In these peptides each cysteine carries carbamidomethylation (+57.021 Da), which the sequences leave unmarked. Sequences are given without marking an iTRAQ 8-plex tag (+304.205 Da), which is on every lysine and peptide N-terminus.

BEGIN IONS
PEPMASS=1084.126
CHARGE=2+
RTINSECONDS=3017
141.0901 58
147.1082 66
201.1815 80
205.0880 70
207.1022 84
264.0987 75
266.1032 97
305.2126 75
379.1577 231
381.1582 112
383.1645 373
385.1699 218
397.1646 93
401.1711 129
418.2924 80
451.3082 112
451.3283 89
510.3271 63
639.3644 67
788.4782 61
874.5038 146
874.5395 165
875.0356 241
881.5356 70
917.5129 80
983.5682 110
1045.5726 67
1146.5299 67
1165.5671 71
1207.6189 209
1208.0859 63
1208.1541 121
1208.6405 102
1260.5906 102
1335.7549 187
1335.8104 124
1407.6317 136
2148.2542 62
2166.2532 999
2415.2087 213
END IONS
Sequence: IQELEQQISTLEK
Certainty: 90%
Elemental formula: C81[13C]14H163N23[15N]2O31
Theoretical neutral mass: 2166.2357 Da
Intensity explained: 7%
Bonds covered: 5 of 12
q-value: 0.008
Measured neutral mass: 2166.237 Da
Peak annotations:
418.2924	b1+
451.3082	y1+
788.4782	b4+
917.5129	b5+
1045.5726	b6+

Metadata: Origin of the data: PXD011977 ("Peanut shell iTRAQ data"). The biological material was derived from Arachis hypogaea. The sample: run type: fraction series; material: shell; extract: high-pH reversed-phase peptide fraction; itraq channels: mixed treatment conditions. Peptides were generated by digestion with trypsin. MS instrument: TripleTOF 5600.